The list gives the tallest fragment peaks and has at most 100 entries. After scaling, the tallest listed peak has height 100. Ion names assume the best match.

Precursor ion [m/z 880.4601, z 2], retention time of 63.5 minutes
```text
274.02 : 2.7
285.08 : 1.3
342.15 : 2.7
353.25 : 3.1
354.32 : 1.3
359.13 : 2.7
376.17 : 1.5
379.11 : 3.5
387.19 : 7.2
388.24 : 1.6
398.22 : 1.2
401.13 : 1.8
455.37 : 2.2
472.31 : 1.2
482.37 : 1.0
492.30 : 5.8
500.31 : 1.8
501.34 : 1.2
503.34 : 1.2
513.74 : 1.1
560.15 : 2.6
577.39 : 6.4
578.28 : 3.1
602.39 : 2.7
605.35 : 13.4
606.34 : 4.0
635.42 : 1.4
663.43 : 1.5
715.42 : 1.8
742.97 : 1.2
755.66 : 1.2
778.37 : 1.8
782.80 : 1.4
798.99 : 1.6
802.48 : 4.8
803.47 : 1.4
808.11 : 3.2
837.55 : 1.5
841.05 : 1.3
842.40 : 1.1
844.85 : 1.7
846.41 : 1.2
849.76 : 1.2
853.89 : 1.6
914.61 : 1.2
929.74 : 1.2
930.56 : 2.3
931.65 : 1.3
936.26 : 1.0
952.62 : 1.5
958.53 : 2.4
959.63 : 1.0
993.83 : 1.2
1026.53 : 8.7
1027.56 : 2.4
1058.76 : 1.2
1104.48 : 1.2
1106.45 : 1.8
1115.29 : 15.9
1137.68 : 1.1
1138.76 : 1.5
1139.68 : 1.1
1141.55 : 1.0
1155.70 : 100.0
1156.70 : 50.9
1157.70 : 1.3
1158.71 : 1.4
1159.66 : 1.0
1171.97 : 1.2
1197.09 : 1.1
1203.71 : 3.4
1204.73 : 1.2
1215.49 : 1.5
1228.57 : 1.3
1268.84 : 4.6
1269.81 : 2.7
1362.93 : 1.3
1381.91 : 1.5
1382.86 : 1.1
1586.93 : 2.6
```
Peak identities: y3-NH3 342.15, b3 379.11, b4 492.30, a5 577.39, y5 602.39, b5 605.35, b5 isotope 606.34, b8 958.53, b8 isotope 959.63, y10 1155.70, y10 isotope 1156.70, y11 1268.84, y11 isotope 1269.81
What it could be:
* GFC(+71.04)LIPQQSINEAIR, 0.70

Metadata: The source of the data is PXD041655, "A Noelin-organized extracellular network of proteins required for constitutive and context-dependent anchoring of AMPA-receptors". Organisms in this study: Mus musculus and Rattus norvegicus. Proteins were digested with trypsin. Fragmentation mode: CID. Fragments were measured at unit resolution, so match them within 0.5 m/z.